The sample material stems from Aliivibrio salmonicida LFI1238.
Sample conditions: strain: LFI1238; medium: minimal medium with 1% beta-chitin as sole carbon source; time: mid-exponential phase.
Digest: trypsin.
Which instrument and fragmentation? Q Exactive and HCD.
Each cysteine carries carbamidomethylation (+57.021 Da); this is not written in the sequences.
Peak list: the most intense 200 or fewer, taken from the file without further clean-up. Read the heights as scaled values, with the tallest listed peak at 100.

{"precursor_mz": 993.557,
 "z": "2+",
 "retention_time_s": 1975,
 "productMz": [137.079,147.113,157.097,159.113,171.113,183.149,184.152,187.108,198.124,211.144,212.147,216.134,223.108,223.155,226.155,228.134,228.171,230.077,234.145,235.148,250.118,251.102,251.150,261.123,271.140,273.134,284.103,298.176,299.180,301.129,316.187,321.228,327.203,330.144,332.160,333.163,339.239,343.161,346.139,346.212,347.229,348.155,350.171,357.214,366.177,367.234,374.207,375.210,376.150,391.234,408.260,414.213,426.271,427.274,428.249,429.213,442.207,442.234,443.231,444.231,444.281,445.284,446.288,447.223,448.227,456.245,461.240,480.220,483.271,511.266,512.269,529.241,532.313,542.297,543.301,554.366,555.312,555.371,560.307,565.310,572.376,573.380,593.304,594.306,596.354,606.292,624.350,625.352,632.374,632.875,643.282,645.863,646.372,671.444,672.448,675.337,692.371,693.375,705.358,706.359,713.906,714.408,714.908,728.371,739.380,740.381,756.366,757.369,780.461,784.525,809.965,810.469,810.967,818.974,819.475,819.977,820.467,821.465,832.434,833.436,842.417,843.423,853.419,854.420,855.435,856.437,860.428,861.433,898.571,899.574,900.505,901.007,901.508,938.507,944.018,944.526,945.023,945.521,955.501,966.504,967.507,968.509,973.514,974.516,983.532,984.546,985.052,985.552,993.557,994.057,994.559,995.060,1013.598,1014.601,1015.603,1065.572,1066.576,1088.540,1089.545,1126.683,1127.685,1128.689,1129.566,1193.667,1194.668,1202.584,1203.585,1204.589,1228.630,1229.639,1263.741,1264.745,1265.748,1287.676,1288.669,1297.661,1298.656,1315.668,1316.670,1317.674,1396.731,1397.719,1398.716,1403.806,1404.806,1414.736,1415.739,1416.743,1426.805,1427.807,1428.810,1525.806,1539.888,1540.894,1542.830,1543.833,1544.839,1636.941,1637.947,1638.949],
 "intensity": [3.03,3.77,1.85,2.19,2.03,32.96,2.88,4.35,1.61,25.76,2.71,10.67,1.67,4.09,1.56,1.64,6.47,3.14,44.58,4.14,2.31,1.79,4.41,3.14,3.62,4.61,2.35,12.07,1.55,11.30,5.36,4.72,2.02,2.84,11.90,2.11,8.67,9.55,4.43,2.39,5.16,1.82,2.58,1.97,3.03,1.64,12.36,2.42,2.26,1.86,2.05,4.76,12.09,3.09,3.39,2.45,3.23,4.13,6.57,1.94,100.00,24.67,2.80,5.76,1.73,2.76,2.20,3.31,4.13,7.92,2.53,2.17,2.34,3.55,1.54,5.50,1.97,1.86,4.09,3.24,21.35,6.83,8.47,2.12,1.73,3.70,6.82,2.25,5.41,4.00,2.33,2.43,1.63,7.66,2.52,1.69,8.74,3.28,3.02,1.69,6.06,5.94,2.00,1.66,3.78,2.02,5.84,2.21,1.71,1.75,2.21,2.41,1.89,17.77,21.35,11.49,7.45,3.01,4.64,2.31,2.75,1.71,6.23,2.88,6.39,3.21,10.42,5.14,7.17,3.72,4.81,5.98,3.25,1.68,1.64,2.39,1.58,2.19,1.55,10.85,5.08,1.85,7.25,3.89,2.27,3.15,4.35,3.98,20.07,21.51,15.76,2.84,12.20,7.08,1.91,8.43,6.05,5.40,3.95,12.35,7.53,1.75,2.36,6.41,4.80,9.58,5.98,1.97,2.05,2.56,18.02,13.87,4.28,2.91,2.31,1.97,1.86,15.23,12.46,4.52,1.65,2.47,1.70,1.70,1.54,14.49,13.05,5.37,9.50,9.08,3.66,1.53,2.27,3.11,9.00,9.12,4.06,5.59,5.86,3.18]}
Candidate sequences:
1. VSYPIYHIDNIVKPISK - confident, 99%
PTMs: none; Calculated monoisotopic mass: 1985.0986 Da; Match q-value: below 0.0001; Residues the ladder does not order: none
Annotated peaks: 147.11 y1 | 159.11 a2 | 183.15 int(PI-28) | 184.15 int(PI-28) 13C | 187.11 b2 | 211.14 int(PI) | 212.15 int(PI) 13C | 216.13 y2-18 | 223.11 int(SY-28) | 223.16 int(HI-28) | 226.16 int(KP) | 228.13 int(NI) | 228.17 int(VK) | 230.08 int(DN) | 234.15 y2 | 235.15 y2 13C | 251.10 int(SY) | 251.15 int(HI) | 261.12 int(YP) | 273.13 int(YH-28) | 298.18 int(PIS) | 299.18 int(PIS) 13C | 301.13 int(YH) | 327.20 int(NIV) | 330.14 int(SYP-18) | 332.16 b3-18 | 333.16 b3-18 13C | 339.24 int(KPI) | 343.16 int(IDN) | 347.23 y3 | 348.16 int(SYP) | 350.17 b3 | 366.18 int(HID) | 374.21 int(YPI) | 375.21 int(YPI) 13C | 414.21 int(IYH) | 426.27 y4-18 | 427.27 y4-18 13C | 429.21 b4-18 | 444.28 y4 | 445.28 y4 13C | 446.29 y4 13C2 | 447.22 b4 | 448.23 b4 13C | 456.25 int(IDNI) | 461.24 int(SYPI) | 480.22 int(HIDN) | 511.27 int(PIYH) | 512.27 int(PIYH) 13C | 529.24 int(YHID) | 532.31 a5 | 542.30 b5-18 | 543.30 b5-18 13C | 554.37 y5-18 | 555.37 y5-18 13C | 560.31 b5 | 572.38 y5 | 573.38 y5 13C | 624.35 int(PIYHI) | 625.35 int(PIYHI) 13C | 632.37 y11^2 | 632.88 y11^2 13C | 671.44 y6 | 672.45 y6 13C | 705.36 b6-18 | 706.36 b6-18 13C | 713.91 y12^2 | 714.41 y12^2 13C | 714.91 y12^2 13C2 | 739.38 int(PIYHID) | 740.38 int(PIYHID) 13C | 784.53 y7 | 809.97 y14-18^2 | 810.47 y14-17^2 | 810.97 y14-17^2 13C | 818.97 y14^2 | 819.48 y14^2 13C | 819.98 y14^2 13C2 | 832.43 a7 | 833.44 a7 13C | 842.42 b7-18 | 843.42 b7-18 13C | 860.43 b7 | 861.43 b7 13C | 898.57 y8 | 899.57 y8 13C | 900.51 y15^2 | 901.01 y15^2 13C | 901.51 y15^2 13C2 | 944.02 y16^2 | 944.53 y16^2 13C | 945.02 y16^2 13C2 | 945.52 a8 | 955.50 b8-18 | 973.51 b8 | 974.52 b8 13C | 984.55 prec-18^2 | 985.05 prec-17^2 | 985.55 prec-17^2 13C | 993.56 prec^2 | 994.06 prec^2 13C | 994.56 prec^2 13C2 | 995.06 prec^2 13C3 | 1013.60 y9 | 1014.60 y9 13C | 1015.60 y9 13C2 | 1088.54 b9 | 1089.55 b9 13C | 1126.68 y10 | 1127.69 y10 13C | 1128.69 y10 13C2 | 1202.58 b10 | 1203.59 b10 13C | 1204.59 b10 13C2 | 1263.74 y11 | 1264.75 y11 13C | 1265.75 y11 13C2 | 1287.68 a11 | 1288.67 a11 13C | 1297.66 b11-18 | 1298.66 b11-18 13C | 1315.67 b11 | 1316.67 b11 13C | 1317.67 b11 13C2 | 1396.73 b12-18 | 1397.72 b12-17 | 1398.72 b12-17 13C | 1414.74 b12 | 1415.74 b12 13C | 1416.74 b12 13C2 | 1426.81 y12 | 1427.81 y12 13C | 1428.81 y12 13C2 | 1525.81 b13-17 | 1539.89 y13 | 1540.89 y13 13C | 1542.83 b13 | 1543.83 b13 13C | 1544.84 b13 13C2 | 1636.94 y14 | 1637.95 y14 13C | 1638.95 y14 13C2